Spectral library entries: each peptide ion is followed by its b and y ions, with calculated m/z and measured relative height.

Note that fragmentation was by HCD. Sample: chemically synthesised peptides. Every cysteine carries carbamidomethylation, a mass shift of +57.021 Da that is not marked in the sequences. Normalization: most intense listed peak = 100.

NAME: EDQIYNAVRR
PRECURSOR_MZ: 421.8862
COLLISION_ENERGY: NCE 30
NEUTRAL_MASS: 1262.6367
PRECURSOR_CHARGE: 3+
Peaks
175.119 / 12% [y(1)]
245.077 / 1% [b(2)]
251.166 / 4% [y(4)++]
308.188 / 17% [y(5)++]
389.720 / 100% [y(6)++]
446.262 / 43% [y(7)++]
510.291 / 21% [y(8)++]
567.804 / 11% [y(9)++]
778.432 / 2% [y(6)]

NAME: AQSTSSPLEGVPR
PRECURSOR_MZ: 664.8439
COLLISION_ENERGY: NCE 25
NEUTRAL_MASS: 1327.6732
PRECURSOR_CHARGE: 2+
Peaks
175.119 / 2% [y(1)]
200.103 / 67% [b(2)]
272.172 / 40% [y(2)]
287.135 / 16% [b(3)]
371.240 / 2% [y(3)]
384.224 / 3% [y(7)++]
388.183 / 4% [b(4)]
428.262 / 17% [y(4)]
475.215 / 4% [b(5)]
557.304 / 7% [y(5)]
562.247 / 5% [b(6)]
565.296 / 8% [y(11)++]
629.325 / 7% [y(12)++]
670.388 / 3% [y(6)]
767.441 / 65% [y(7)]
854.473 / 36% [y(8)]
901.426 / 3% [b(9)]
941.505 / 39% [y(9)]
1042.553 / 32% [y(10)]
1057.516 / 8% [b(11)]
1129.585 / 100% [y(11)]

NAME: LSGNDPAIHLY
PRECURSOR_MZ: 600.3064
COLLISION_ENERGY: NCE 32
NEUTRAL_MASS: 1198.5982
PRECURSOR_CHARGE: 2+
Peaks
182.081 / 5% [y(1)]
201.123 / 34% [b(2)]
258.145 / 1% [b(3)]
295.165 / 7% [y(2)]
357.203 / 10% [y(6)++]
372.188 / 4% [b(4)]
414.716 / 2% [y(7)++]
432.224 / 66% [y(3)]
453.227 / 6% [b(9)++]
487.215 / 13% [b(5)]
543.764 / 2% [y(10)++]
545.308 / 12% [y(4)]
616.345 / 10% [y(5)]
655.305 / 7% [b(7)]
713.398 / 100% [y(6)]
768.389 / 3% [b(8)]
828.425 / 13% [y(7)]
905.448 / 12% [b(9)]
942.468 / 6% [y(8)]
999.489 / 33% [y(9)]
1086.521 / 34% [y(10)]

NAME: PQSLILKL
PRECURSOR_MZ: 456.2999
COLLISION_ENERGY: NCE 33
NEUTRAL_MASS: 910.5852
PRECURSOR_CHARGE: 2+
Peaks
132.102 / 47% [y(1)]
226.119 / 93% [b(2)]
260.197 / 100% [y(2)]
313.151 / 60% [b(3)]
373.281 / 19% [y(3)]
426.235 / 98% [b(4)]
539.319 / 62% [b(5)]
652.403 / 12% [b(6)]
686.481 / 21% [y(6)]
814.540 / 19% [y(7)]

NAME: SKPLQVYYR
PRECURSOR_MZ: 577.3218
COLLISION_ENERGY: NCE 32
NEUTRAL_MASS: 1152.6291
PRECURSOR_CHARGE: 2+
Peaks
175.119 / 5% [y(1)]
216.134 / 23% [b(2)]
338.182 / 3% [y(2)]
421.232 / 1% [y(6)++]
469.758 / 49% [y(7)++]
501.246 / 9% [y(3)]
533.806 / 4% [y(8)++]
600.314 / 14% [y(4)]
728.373 / 32% [y(5)]
841.457 / 15% [y(6)]
938.509 / 100% [y(7)]

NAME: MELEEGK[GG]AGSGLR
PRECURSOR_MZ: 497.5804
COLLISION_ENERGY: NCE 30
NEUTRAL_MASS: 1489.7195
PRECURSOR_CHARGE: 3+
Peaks
175.119 / 9% [y(1)]
261.090 / 49% [b(2)]
280.661 / 1% [y(6)++]
288.203 / 2% [y(2)]
345.224 / 10% [y(3)]
374.174 / 9% [b(3)]
401.730 / 10% [y(7)++]
430.241 / 10% [y(8)++]
432.257 / 16% [y(4)]
489.278 / 81% [y(5)]
494.762 / 12% [y(9)++]
503.217 / 5% [b(4)]
559.283 / 18% [y(10)++]
560.315 / 100% [y(6)]
615.826 / 35% [y(11)++]
632.260 / 3% [b(5)]
680.347 / 14% [y(12)++]
689.281 / 2% [b(6)]
802.453 / 8% [y(7)]
859.474 / 21% [y(8)]
988.517 / 20% [y(9)]
1117.560 / 7% [y(10)]

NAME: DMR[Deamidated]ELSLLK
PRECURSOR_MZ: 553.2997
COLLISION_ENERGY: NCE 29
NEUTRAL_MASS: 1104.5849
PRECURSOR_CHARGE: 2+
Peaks
147.113 / 29% [y(1)]
247.075 / 42% [b(2)]
260.197 / 23% [y(2)]
373.281 / 14% [y(3)]
404.160 / 8% [b(3)]
430.266 / 6% [y(7)++]
460.313 / 37% [y(4)]
573.397 / 41% [y(5)]
702.440 / 100% [y(6)]
859.525 / 30% [y(7)]

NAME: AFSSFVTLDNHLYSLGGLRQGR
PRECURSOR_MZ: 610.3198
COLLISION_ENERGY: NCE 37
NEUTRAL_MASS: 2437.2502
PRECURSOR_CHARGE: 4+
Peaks
175.119 / 14% [y(1)]
219.113 / 25% [b(2)]
306.145 / 6% [b(3)]
360.199 / 5% [y(3)]
428.759 / 4% [y(8)++]
452.921 / 7% [y(12)+++]
472.275 / 11% [y(9)++]
490.936 / 5% [y(13)+++]
529.278 / 8% [y(14)+++]
553.807 / 34% [y(10)++]
566.973 / 14% [y(15)+++]
600.655 / 26% [y(16)+++]
610.349 / 78% [y(11)++]
633.678 / 11% [y(17)+++]
678.878 / 32% [y(12)++]
735.900 / 85% [y(13)++]
743.427 / 6% [y(7)]
793.413 / 68% [y(14)++]
849.955 / 46% [y(15)++]
856.511 / 4% [y(8)]
900.479 / 100% [y(16)++]
905.444 / 5% [b(17)++]
943.543 / 5% [y(9)]
950.013 / 26% [y(17)++]
1023.548 / 8% [y(18)++]
1106.607 / 6% [y(10)]